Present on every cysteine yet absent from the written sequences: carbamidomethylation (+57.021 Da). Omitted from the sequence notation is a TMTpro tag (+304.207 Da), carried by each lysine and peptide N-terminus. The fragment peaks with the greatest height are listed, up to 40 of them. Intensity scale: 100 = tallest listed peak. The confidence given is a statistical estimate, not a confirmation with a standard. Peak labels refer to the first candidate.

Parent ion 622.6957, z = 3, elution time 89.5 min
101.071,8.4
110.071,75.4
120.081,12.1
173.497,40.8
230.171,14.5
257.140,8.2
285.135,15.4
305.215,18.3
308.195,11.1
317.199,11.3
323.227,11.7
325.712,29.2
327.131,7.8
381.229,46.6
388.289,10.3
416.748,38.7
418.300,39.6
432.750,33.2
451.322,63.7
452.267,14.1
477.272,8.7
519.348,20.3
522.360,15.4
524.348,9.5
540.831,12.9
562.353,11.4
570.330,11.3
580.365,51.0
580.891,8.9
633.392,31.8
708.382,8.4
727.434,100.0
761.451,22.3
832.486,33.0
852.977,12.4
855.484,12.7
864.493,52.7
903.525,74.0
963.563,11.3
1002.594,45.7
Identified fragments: 451.322 [y1] | 580.365 [y2] | 727.434 [y3] | 864.493 [y4] | 432.750 [y4++] | 963.563 [y5] | 418.300 [b1] | 519.348 [b2] | 633.392 [b3] | 761.451 [b4] | 832.486 [b5] | 903.525 [b6] | 1002.594 [b7] | 570.330 [b8++] | 708.382 [b10++] | 562.353 [y2-H2O] | 257.140 [internal HF-CO] | 285.135 [internal HF] | 101.071 [Q immonium] | 110.071 [H immonium] | 120.081 [F immonium] | 305.215 [tag ion]
ID: ITNQAAVHFEK
Match confidence: secure
Molecular formula: C72[13C]14H138N18[15N]4O23; Theoretical neutral mass: 1865.0656 Da; Precursor mass error: -0.2 ppm; Explained intensity: 70%; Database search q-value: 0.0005; Source protein: Stress-induced-phosphoprotein 1 (Stip1, Q60864); Position in protein: 262-272; Precursor neutral mass: 1865.065 Da; Specificity: one end was not made by the enzyme

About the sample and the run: Biological source: Mus musculus. The digestion used trypsin. Run on Orbitrap Fusion, fragmented with HCD.